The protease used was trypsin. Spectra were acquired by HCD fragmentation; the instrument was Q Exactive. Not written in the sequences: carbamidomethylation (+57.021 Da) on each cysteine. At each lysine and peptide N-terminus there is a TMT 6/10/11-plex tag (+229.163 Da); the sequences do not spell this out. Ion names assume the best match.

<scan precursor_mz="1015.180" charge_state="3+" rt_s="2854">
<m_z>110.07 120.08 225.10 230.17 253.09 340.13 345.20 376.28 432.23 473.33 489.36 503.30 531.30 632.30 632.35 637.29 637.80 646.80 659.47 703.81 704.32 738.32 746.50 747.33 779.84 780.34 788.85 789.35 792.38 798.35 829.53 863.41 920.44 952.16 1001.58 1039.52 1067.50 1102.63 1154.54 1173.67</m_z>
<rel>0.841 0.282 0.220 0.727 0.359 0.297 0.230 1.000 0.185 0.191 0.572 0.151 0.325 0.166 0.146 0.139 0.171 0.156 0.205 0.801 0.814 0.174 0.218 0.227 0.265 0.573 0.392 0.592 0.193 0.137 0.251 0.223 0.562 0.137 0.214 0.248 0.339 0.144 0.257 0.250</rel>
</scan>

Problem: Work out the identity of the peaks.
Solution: y1 +K (376.28), y2 +L (489.36), y4 +GL (659.47), y5 +S (746.50), b1 +D (345.20), b2 +S (432.23), b3 +V (531.30), b4 +T (632.35), b5 +C (792.38), b6 +A (863.41), b7 +G (920.44), b8 +F (1067.50), b9 +S (1154.54), b11 2+ +HD (703.81), b12 2+ +S (747.33), y6-CH4SO (829.53), y8-CH4SO (1001.58), y9-CH4SO (1102.63), y10-CH4SO (1173.67), b10-H2O 2+ (637.29), b12-H2O 2+ (738.32), b13-H2O 2+ (788.85), a3 (503.30), internal SH (225.10), internal HD (253.09), internal SHD (340.13), imm H (110.07), imm F (120.08), cleaved tag (230.17), b10-H2O 2+ isotope (637.80), b11 2+ isotope (704.32), b13-H2O 2+ isotope (789.35)

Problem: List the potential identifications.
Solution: DSVTCAGFSHDSTLVATGDM[+15.9949]SGLLK
Reliability: very strong, 99%

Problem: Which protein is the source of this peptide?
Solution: Angio-associated migratory cell protein (Aamp, J3QN89), residues 137 to 161.

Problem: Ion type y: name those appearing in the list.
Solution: y1, y2, y4 and y5.

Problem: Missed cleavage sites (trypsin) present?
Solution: Missed sites: 0.